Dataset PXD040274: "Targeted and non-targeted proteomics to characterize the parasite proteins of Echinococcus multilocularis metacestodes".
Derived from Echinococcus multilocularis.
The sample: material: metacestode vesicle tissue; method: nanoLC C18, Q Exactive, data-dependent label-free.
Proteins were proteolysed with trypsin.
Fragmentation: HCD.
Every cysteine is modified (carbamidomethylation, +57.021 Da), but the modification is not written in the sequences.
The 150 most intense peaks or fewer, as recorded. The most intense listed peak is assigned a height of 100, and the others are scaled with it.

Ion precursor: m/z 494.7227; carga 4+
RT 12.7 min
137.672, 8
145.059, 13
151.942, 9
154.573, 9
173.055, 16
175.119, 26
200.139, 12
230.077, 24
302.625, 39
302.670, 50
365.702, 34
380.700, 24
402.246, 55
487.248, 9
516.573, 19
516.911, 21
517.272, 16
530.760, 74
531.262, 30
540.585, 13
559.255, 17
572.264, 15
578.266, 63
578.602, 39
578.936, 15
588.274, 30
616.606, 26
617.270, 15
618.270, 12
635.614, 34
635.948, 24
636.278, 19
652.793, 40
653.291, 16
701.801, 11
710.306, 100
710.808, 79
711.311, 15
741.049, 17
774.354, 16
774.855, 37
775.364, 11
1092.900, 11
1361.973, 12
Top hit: AGDGGAKDEDSNEGRDGVAR
Estimated confidence: 99%
Alternatives: -
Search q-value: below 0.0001 | Protein: Oxysterol binding protein 1 (EmuJ_000869500, A0A068Y8H0)
Ion assignments: 145.059 (GD-CO internal), 173.055 (GD internal), 175.119 (y1), 200.139 (AK internal), 230.077 (GDG internal), 365.702 (y7++), 402.246 (y4), 487.248 (y9++), 516.573 (y14+++), 516.911 (y14+++ isotope), 517.272 (y5), 530.760 (y10++), 531.262 (y10++ isotope), 559.255 (y16+++), 578.266 (y17+++), 578.602 (y17+++ isotope), 578.936 (y17+++ 2nd isotope), 588.274 (y11++), 616.606 (y18+++), 635.614 (y19+++), 635.948 (y19+++ isotope), 636.278 (y19+++ 2nd isotope), 652.793 (y12++), 653.291 (y12++ isotope), 701.801 (y13-NH3++), 710.306 (y13++), 710.808 (y13++ isotope), 711.311 (y13++ 2nd isotope), 774.354 (y14++)